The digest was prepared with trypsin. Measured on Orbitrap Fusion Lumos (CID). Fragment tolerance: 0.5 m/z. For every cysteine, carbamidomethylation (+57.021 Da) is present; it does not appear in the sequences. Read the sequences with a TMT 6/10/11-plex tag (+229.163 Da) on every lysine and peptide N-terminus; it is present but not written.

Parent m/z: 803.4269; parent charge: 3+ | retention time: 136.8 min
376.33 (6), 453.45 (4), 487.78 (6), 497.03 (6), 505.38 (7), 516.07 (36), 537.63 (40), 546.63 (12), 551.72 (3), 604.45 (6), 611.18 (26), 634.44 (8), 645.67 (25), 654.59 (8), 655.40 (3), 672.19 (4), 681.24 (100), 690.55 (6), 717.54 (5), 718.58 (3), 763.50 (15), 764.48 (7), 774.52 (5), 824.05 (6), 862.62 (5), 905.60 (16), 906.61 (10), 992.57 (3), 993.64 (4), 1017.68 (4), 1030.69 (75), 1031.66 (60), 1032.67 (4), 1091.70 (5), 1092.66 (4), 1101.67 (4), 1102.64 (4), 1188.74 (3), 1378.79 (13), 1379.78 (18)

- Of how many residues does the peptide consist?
  It contains 19 residues.

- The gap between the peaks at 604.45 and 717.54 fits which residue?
  The separation is 113.09, consistent with leucine or isoleucine (L/I) at residue mass 113.08.

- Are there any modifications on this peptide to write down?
  Nope.

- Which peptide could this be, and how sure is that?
  TSSVLGMSVESAPAVEEEK [99%]

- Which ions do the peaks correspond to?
  - 376.33: y1
- 516.07: y7++
- 537.63: b9-H2O++
- 546.63: b9++
- 604.45: b4
- 611.18: b10++
- 634.44: y3
- 645.67: b11-H2O++
- 654.59: b11++
- 681.24: b12-H2O++
- 717.54: b5
- 718.58: b5 13C
- 763.50: y4
- 764.48: y4 13C
- 774.52: b6
- 862.62: y5
- 905.60: b7
- 906.61: b7 13C
- 992.57: b8
- 1030.69: y7
- 1031.66: y7 13C
- 1091.70: b9
- 1101.67: y8
- 1188.74: y9
- 1378.79: b12